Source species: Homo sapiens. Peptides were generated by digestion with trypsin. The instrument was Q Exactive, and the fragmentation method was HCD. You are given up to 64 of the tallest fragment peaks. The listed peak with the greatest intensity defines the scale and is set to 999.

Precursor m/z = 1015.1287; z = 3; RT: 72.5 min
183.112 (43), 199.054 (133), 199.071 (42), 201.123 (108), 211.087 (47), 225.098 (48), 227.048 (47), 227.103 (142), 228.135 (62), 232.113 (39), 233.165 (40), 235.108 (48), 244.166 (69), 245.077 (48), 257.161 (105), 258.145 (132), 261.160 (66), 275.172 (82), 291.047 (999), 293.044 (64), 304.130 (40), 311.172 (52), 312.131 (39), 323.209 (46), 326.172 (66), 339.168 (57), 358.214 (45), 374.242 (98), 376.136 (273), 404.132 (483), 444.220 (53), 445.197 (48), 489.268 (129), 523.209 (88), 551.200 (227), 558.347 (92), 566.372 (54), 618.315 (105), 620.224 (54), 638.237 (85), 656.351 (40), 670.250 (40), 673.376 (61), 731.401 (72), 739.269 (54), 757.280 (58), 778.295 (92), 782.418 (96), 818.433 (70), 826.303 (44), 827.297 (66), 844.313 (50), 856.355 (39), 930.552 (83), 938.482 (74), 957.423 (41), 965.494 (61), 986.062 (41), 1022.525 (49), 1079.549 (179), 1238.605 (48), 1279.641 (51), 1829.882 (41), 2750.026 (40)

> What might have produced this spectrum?
C(+39.99)M(+15.99)LFSSALVSSHSDNESLGGFSIEDVQK, probability 0.90

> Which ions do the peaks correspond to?
internal SL-H2O	183.112
internal SL	201.123
internal SH	225.098
b2-CH4SO	227.048
internal VQ	228.135
internal LF-CO	233.165
internal FS	235.108
internal ED	245.077
y2-H2O	257.161
y2-NH3	258.145
internal LF	261.160
y2	275.172
b2	291.047
internal SSH	312.131
y3	374.242
a3	376.136
b3	404.132
internal SIED	445.197
y4	489.268
a4	523.209
b4	551.200
y5	618.315
b5-H2O	620.224
b5	638.237
y6	731.401
b7-H2O	778.295
y7	818.433
y8	965.494
y9	1022.525
y10	1079.549
y12	1279.641

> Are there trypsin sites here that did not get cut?
No missed cleavages.

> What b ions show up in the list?
b2, b3, b4 and b5.

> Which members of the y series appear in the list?
y2, y3, y4, y5, y6, y7, y8, y9, y10 and y12.